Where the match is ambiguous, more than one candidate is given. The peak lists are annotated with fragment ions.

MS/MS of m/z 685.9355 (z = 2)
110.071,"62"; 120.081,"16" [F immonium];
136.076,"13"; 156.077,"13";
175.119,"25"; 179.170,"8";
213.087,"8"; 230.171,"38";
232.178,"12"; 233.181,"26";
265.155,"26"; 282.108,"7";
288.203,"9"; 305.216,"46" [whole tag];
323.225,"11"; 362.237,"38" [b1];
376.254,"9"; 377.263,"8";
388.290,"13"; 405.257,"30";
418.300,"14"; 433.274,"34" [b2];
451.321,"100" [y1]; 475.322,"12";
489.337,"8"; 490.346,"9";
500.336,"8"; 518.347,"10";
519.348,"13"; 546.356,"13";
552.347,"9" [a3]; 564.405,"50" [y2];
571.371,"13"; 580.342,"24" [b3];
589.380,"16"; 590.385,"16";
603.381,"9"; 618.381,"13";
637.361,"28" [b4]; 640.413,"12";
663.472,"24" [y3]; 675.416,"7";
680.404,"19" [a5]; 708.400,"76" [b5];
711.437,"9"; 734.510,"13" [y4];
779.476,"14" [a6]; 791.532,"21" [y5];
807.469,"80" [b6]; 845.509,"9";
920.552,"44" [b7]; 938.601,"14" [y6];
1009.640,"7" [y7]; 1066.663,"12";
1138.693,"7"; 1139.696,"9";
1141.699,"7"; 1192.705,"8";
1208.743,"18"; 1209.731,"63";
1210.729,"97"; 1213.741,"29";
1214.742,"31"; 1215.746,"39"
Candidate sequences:
1. (tmtpro)-GAFGAVIK(tmtpro): 99%
Calculated mass: 1369.8579 Da; Precursor mass error: -1.0 ppm; Matched intensity: 44%; From protein: eIF-2-alpha kinase GCN2 (EIF2AK4, Q9P2K8); Protein's organism: Homo sapiens; Residues the ladder does not order: none

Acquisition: organism=Homo sapiens. Conditions of this sample: material: cells. For digestion, trypsin was used. Acquired with HCD fragmentation.